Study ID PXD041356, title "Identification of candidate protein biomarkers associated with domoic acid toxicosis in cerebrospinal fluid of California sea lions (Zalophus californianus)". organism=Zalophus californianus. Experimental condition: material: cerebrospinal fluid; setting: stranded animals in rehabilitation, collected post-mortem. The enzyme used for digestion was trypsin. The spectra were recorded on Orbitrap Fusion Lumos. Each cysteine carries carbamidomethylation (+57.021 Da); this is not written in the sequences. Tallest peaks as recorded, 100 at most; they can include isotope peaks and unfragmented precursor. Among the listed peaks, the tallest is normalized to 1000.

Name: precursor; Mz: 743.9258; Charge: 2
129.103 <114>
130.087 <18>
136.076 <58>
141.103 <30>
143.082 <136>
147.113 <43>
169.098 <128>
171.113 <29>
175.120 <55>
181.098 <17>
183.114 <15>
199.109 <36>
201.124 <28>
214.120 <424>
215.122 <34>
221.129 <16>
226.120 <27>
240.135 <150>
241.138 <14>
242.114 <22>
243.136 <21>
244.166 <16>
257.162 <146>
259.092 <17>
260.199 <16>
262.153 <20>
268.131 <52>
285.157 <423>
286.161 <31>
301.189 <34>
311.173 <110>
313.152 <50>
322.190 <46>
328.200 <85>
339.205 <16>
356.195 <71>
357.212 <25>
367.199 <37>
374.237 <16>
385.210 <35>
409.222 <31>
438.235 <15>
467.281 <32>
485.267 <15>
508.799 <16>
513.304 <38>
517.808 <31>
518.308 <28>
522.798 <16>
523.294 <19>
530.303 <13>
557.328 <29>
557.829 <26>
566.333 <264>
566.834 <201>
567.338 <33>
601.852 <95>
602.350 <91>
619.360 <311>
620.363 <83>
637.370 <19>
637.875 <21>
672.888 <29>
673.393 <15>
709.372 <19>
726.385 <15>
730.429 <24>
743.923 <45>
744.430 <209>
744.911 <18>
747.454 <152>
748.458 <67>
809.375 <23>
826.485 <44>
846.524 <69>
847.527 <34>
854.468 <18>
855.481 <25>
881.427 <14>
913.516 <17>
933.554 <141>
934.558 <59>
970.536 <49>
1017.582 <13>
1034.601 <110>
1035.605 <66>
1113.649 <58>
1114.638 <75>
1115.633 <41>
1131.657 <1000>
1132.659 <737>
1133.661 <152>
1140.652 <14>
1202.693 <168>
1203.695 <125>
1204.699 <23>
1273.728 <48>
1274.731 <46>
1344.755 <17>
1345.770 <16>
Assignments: y1 +R (175.120), y2 +S (262.153), y3 +F (409.222), y5 +PI (619.360), y6 +K (747.454), y7 +V (846.524), y8 +S (933.554), y8²⁺ (467.281), y9 +T (1034.601), y9²⁺ (517.808), y10 +P (1131.657), y10²⁺ (566.333), y11 +A (1202.693), y11²⁺ (601.852), y12 +A (1273.728), y12²⁺ (637.370), y13²⁺ +A (672.888), b2 +AA (143.082), b3 +A (214.120), b4 +A (285.157), b5 +A (356.195), y6-NH3 (730.429), y9-NH3 (1017.582), y9-H2O²⁺ (508.799), y10-H2O (1113.649), y10-NH3 (1114.638), y10-H2O²⁺ (557.328), a4 (257.162), a5 (328.200), parent²⁺ (743.923), internal AP-CO (141.103), internal AP (169.098), internal PT-CO (171.113), internal PT-H2O (181.098), internal PT (199.109), internal AAP (240.135), internal AAAP (311.173), internal PTSV (385.210), internal PTSVK (513.304), b3 M+1 (215.122), internal AAP M+1 (241.138), b4 M+1 (286.161), y9²⁺ M+1 (518.308), y10-H2O²⁺ M+1 (557.829), y10²⁺ M+1 (566.834), y10²⁺ M+2 (567.338), y11²⁺ M+1 (602.350), y5 M+1 (620.363), y12²⁺ M+1 (637.875), y13²⁺ M+1 (673.393), y6 M+1 (748.458), y7 M+1 (847.527), y8 M+1 (934.558), y9 M+1 (1035.605), y10-NH3 M+1 (1115.633), y10 M+1 (1132.659), y10 M+2 (1133.661), y11 M+1 (1203.695), y11 M+2 (1204.699), y12 M+1 (1274.731)
Proposed sequence: AAAAAPTSVKPIFSR
Chance of being right: 99%
Not ruled out: none in contention
Modifications: none; Theoretical neutral mass: 1485.8304 Da; Precursor mass error: +4.5 ppm; Explained intensity: 84%; Protein: NADH dehydrogenase [ubiquinone] 1 alpha subcomplex subunit 6 (NDUFA6, A0A6J2CXV0); Protein positions: 28-42; Protein's organism: Zalophus californianus; Neutral mass: 1485.837 Da; Residues the ladder does not order: P11-I12